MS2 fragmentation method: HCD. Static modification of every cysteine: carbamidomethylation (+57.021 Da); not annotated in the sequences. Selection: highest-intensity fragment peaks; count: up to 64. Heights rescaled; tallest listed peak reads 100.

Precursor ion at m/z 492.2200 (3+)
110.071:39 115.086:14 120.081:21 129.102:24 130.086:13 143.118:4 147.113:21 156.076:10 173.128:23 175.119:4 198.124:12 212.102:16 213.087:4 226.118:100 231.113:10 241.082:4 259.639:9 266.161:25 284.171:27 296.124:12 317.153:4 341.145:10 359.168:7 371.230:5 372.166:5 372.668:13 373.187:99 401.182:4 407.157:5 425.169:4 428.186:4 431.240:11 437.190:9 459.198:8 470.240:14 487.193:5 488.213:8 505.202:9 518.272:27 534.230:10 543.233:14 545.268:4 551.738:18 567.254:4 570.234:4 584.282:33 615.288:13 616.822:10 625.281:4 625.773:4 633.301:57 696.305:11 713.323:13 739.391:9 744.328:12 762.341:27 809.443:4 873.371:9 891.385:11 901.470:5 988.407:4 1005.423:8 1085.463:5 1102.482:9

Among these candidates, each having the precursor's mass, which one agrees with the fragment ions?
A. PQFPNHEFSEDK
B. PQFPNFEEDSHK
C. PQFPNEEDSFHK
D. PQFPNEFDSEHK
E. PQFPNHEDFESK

(C)

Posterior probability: 0.90
Identified fragments:
* 110.071 = H immonium
* 120.081 = F immonium
* 129.102 = y1-H2O
* 130.086 = y1-NH3
* 147.113 = y1
* 198.124 = a2
* 212.102 = PN internal
* 226.118 = b2
* 259.639 = y4++
* 266.161 = y2-H2O
* 284.171 = y2
* 317.153 = y5++
* 341.145 = PNE internal
* 359.168 = FPN internal
* 372.166 = SFH internal
* 372.668 = y6-H2O++
* 373.187 = b3
* 431.240 = y3
* 437.190 = y7-H2O++
* 470.240 = b4
* 487.193 = DSFH internal
* 488.213 = FPNE internal
* 518.272 = y4
* 543.233 = y9-NH3++
* 551.738 = y9++
* 567.254 = b5-NH3
* 584.282 = b5
* 615.288 = y5-H2O
* 625.281 = y10++
* 633.301 = y5
* 696.305 = b6-NH3
* 713.323 = b6
* 744.328 = y6-H2O
* 762.341 = y6
* 873.371 = y7-H2O
* 891.385 = y7
* 988.407 = y8-NH3
* 1005.423 = y8
* 1102.482 = y9